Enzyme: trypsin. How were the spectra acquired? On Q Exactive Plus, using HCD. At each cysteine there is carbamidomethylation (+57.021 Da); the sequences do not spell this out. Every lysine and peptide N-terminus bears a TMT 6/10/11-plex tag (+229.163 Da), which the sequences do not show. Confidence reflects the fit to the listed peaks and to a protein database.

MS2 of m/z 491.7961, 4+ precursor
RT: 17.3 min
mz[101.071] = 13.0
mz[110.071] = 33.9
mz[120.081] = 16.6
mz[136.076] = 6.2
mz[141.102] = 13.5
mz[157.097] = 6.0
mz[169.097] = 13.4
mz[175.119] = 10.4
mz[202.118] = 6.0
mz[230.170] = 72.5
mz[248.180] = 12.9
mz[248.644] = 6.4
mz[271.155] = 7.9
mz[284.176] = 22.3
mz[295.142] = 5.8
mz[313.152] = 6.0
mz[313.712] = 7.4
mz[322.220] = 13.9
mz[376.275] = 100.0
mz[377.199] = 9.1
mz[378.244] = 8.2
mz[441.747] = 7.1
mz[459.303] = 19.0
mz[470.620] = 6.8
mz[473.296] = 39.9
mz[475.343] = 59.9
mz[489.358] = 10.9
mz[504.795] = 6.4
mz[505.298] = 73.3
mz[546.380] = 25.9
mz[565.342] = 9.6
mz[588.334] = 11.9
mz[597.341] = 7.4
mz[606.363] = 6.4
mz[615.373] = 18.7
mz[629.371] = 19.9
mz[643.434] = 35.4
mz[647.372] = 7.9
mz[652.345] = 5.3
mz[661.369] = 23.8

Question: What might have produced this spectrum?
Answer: M[+15.9949]FQKPSQPAVK (prob. 0.99)

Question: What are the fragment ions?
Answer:
101.071 imm(Q)
120.081 imm(F)
141.102 PA-CO internal
169.097 PA internal
230.170 cleaved tag
295.142 PSQ-H2O internal
313.152 PSQ internal
322.220 y4^2
376.275 y1
475.343 y2
505.298 b4^2
546.380 y3
588.334 b6-H2O^2
597.341 b6^2
643.434 y4
661.369 b7^2